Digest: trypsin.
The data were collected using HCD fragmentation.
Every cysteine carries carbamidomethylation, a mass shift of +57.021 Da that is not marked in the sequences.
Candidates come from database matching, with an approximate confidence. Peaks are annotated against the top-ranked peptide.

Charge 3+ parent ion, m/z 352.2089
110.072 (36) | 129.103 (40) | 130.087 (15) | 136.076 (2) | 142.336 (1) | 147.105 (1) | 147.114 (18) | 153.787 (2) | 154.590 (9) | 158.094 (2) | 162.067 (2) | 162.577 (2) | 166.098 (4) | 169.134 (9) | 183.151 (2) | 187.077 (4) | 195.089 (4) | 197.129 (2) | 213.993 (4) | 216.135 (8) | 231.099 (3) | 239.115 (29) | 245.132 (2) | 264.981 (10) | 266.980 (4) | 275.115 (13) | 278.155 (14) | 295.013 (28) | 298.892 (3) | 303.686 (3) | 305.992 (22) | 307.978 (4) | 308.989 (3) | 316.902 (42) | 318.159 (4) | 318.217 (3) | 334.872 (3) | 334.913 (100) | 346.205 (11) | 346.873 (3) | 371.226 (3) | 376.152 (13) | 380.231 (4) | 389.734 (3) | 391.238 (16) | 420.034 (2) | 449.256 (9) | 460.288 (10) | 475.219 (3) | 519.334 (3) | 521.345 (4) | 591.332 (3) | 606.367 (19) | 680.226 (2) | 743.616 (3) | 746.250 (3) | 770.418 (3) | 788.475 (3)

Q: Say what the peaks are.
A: y1 +K (147.114); y2 +M (278.155); y3 +L (391.238); y4 +K (519.334); y5 +S (606.367); y5^2+ (303.686); b2 +HT (239.115); b4 +PL (449.256); y1-H2O (129.103); y1-NH3 (130.087); b3-H2O (318.159); b7-H2O^2+ (380.231); precursor-H2O^3+ (346.205); immonium H (110.072)

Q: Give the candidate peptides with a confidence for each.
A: HTPLSKLMK [high, 99%]

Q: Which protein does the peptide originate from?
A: Small ubiquitin-related modifier 3 (SUMO3, P55854), residues 36 to 44 (shared; other genes: 1).

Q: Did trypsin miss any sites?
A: 1: after K6.